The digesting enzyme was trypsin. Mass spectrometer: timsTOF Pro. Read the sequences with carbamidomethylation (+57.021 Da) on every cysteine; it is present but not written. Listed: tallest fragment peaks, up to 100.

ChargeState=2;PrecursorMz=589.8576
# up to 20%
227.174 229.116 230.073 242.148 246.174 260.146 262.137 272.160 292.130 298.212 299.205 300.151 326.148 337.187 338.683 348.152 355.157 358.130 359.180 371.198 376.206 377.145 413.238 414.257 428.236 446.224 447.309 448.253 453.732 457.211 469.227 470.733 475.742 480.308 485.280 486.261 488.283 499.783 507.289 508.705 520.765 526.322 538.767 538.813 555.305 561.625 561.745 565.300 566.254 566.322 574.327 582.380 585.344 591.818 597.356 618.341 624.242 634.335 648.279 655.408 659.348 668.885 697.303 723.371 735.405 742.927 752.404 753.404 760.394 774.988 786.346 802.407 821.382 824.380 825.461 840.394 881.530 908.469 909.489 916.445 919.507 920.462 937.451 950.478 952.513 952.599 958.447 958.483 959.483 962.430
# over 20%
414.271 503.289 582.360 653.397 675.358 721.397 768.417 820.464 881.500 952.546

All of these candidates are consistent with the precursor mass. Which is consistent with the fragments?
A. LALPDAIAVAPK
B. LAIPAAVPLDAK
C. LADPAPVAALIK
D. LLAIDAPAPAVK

Choice D, LLAIDAPAPAVK.

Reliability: 0.99
Labelled peaks: y8 768.417 | y6 582.360 | y10 952.546 | y7 653.397 | y9 881.500 | y4 414.271 | b3 298.212 | b5 526.322 | internal LAID 413.238 | y3-H2O 299.205 | b2 227.174 | b6 597.356 | y8-NH3(2+) 376.206 | internal APAP 337.187